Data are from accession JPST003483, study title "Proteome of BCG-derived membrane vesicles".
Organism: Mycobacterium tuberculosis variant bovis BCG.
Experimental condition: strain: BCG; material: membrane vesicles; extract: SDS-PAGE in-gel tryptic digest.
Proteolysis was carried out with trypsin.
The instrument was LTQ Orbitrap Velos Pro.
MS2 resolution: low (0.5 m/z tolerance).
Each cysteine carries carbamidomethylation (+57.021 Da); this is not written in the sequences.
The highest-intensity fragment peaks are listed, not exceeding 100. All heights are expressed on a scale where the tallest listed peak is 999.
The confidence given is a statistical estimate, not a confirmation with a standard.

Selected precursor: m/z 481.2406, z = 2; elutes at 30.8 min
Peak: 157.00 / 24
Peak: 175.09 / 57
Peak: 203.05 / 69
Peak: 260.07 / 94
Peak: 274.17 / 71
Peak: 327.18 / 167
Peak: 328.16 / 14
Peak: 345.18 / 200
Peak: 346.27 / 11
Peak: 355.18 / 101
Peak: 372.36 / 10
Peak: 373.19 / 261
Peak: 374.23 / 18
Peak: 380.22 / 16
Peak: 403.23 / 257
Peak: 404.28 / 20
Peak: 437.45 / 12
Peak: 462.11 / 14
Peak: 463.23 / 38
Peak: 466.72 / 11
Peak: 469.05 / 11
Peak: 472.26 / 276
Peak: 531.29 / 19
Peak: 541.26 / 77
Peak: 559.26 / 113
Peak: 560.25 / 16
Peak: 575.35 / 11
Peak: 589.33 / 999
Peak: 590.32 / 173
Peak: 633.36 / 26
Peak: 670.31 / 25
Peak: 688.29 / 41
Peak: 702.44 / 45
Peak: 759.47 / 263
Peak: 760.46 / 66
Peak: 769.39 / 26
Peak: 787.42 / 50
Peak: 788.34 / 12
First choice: SDGLWEVR, secure
Formula: C42H64N12O14; Precursor error: +0.2 ppm; Matched intensity: 88%; Protein: Cholesterol oxidase (choD, P9WMV9); Protein's organism: Mycobacterium tuberculosis
Peaks accounted for: 203.05 -> b2 | 260.07 -> b3 | 274.17 -> y2 | 345.18 -> a4 | 355.18 -> b4-H2O | 373.19 -> b4 | 374.23 -> b4 iso1 | 403.23 -> y3 | 404.28 -> y3 iso1 | 472.26 -> precursor-H2O++ | 541.26 -> b5-H2O | 559.26 -> b5 | 560.25 -> b5 iso1 | 589.33 -> y4 | 590.32 -> y4 iso1 | 670.31 -> b6-H2O | 688.29 -> b6 | 702.44 -> y5 | 759.47 -> y6 | 760.46 -> y6 iso1 | 769.39 -> b7-H2O | 787.42 -> b7 | 788.34 -> b7 iso1